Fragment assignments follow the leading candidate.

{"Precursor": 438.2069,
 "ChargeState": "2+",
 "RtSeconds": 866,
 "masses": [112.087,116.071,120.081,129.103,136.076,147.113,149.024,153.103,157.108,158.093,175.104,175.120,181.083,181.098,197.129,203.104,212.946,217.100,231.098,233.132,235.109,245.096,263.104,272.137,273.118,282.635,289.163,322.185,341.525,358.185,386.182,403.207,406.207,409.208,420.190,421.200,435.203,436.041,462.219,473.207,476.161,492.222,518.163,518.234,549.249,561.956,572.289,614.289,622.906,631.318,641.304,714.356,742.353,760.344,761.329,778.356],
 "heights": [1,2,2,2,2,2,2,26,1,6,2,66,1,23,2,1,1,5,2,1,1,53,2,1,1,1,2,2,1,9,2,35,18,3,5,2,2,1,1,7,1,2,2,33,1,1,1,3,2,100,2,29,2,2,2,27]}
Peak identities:
mz,ion
175.12,y1 +R
289.16,y2 +N
403.21,y3 +N
518.23,y4 +D
631.32,y5 +I
778.36,y6 +M[Oxidation]
245.10,b2 +PM[Oxidation]
358.19,b3 +I
473.21,b4 +D
157.11,y1-H2O
158.09,y1-NH3
272.14,y2-NH3
386.18,y3-NH3
614.29,y5-NH3
714.36,y6-CH4SO
760.34,y6-H2O
761.33,y6-NH3
181.10,b2-CH4SO
409.21,b4-CH4SO
217.10,a2
406.21,parent-CH4SO^2+
112.09,immonium R-NH3
Suggested sequence: PM[Oxidation]IDNNR, probability 0.99
Modifications: oxidation on M2
Error: +2.9 ppm
Intensity explained: 84%
Backbone bonds with an ion: 6 of 6
Taxon: Homo sapiens
Neutral mass: 874.399 Da
Order taken from the database: none

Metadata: Material from Homo sapiens was analysed. Fragmentation: HCD.